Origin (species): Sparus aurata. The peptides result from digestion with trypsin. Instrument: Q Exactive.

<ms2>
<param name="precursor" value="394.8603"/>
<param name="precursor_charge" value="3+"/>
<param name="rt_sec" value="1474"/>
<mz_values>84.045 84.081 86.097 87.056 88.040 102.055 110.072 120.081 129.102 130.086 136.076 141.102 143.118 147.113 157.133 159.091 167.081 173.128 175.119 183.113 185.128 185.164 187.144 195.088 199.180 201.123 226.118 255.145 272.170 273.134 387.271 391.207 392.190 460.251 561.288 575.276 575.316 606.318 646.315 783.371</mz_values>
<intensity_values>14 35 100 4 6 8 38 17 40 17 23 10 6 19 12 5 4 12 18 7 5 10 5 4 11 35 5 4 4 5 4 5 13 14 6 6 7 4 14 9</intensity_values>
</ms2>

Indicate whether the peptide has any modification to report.
No modifications to list.

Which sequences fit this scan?
VNWHADTSPR
Confidence: secure, 99%

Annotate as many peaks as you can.
- y1, 175.12
- y2, 272.17
- y4, 460.25
- y5, 575.28
- y6, 646.32
- y7, 783.37
- y7²⁺, 392.19
- y2-NH3, 255.15
- Imm-N, 87.06
- Imm-D, 88.04
- Imm-H, 110.07
- Imm-W, 159.09

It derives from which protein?
Malonyl-CoA decarboxylase, mitochondrial (MLYCD, A0A671UW74), residues 444 to 453.